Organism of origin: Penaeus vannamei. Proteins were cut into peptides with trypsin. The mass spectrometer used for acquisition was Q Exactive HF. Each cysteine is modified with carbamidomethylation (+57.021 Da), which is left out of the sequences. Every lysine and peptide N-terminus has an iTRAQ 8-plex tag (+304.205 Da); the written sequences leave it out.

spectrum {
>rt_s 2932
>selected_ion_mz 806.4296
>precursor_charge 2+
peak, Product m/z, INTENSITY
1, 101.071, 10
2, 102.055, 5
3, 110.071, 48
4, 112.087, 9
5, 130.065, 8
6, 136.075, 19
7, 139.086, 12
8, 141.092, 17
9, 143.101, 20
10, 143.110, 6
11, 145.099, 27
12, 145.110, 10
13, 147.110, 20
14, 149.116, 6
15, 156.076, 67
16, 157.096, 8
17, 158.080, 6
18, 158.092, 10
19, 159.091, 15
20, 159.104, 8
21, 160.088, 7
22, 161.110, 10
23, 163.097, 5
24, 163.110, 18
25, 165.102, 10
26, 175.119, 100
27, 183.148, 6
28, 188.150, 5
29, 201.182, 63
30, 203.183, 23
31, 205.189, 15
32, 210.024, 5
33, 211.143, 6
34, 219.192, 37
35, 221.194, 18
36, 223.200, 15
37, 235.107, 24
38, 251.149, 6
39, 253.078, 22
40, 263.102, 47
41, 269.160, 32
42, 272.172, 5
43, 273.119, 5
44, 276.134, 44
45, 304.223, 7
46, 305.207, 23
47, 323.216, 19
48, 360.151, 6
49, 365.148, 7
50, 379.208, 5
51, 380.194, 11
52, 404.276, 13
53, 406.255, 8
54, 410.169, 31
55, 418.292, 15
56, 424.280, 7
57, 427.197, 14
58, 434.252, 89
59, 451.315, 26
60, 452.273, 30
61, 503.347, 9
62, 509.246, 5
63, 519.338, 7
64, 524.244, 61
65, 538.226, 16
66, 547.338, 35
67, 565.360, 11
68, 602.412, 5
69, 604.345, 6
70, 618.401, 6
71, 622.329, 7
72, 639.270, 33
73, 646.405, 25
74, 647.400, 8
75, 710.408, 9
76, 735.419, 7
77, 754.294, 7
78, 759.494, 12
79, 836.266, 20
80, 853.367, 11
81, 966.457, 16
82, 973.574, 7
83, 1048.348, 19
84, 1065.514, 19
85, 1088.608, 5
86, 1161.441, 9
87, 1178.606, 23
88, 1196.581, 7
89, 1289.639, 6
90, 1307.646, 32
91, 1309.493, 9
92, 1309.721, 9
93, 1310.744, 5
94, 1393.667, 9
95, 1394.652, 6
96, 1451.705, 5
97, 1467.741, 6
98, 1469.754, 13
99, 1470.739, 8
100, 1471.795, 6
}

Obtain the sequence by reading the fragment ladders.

Given a precursor m/z of 806.4296 and a charge of 2+, the neutral mass equals 1610.845 Da.

Beginning at water plus a proton (19.018), read the y ions from the C-terminus:
y1 175.119: +156.101 = R
y 524.244: +349.125 = a gap that may be W + Y (this step gives no order)
y 639.270: +115.026 = D
y 754.294: +115.024 = D
y 853.367: +99.073 = V
y 966.457: +113.090 = L/I
y 1065.514: +99.057 = V
y 1178.606: +113.092 = L/I
End of the y ladder to MH+: 433.25 = E with the terminal +304.21

Stepping through the b ions from the N-terminus, beginning from a proton (1.007):
b1 434.252: +433.245 = E with the terminal +304.21
b2 547.338: +113.086 = L/I
b3 646.405: +99.067 = V
b4 759.494: +113.089 = L/I
b6 973.574: +214.080 = a gap that may be D + V (this step gives no order)
b7 1088.608: +115.034 = D

Reading, N- to C-terminus: ELVLVDD(349.125 Da)R (unresolved stretches are given as masses). Mass does not tell L from I, so L stands for either.

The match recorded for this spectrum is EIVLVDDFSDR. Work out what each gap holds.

- FSD: calculated 349.127, observed 349.125
Total: 1610.846 Da calculated, 1610.845 Da from the precursor.

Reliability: secure, 99%
What each peak is: 102.055: immonium E, 112.087: immonium R-NH3, 158.092: y_1-NH3, 175.119: y_1, 273.119: y_2-NH3, 360.151: y_3-NH3, 406.255: a_1, 434.252: b_1, 519.338: a_2, 524.244: y_4, 547.338: b_2, 618.401: a_3, 639.270: y_5, 646.405: b_3, 754.294: y_6, 759.494: b_4, 853.367: y_7, 966.457: y_8, 973.574: b_6, 1065.514: y_9, 1088.608: b_7, 1178.606: y_10